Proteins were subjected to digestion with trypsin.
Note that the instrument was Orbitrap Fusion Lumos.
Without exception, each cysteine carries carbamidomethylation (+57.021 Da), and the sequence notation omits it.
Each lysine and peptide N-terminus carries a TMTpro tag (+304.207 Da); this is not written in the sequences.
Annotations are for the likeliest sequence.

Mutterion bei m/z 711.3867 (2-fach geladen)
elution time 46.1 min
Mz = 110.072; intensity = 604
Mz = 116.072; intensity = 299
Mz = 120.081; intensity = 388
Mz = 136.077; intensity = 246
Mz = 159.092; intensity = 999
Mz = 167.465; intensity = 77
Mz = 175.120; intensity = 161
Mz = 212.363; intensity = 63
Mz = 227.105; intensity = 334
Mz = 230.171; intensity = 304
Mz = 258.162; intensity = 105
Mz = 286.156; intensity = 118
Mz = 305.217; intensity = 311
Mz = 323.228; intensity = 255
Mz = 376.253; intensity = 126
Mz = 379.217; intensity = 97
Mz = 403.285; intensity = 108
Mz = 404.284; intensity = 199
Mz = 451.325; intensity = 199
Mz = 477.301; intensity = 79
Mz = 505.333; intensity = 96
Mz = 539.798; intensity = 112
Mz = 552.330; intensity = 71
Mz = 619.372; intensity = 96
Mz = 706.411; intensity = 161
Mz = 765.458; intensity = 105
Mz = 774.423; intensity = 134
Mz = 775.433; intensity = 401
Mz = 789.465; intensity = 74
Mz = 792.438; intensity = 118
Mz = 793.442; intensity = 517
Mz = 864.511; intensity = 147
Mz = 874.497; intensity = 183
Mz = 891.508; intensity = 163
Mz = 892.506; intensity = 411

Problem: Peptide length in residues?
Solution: 10 residues in total.

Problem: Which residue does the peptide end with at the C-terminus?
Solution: The residue is proline (P).

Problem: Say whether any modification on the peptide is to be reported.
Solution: Nope.

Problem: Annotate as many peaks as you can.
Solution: 116.072 y1; 404.284 b1; 505.333 b2; 619.372 b3; 706.411 b4; 793.442 b5; 892.506 b6; 227.105 y2-18; 775.433 b5-18; 874.497 b6-18; 864.511 a6; 258.162 VW-28 internal; 286.156 VW internal; 159.092 immonium W; 305.217 intact tag

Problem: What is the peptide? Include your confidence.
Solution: VTNSSVWVEP, probability 99%

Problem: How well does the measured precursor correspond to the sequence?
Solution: Taking 711.3834 as the calculated m/z, the error equals +4.6 ppm.

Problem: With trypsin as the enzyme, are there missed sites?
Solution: Zero missed sites.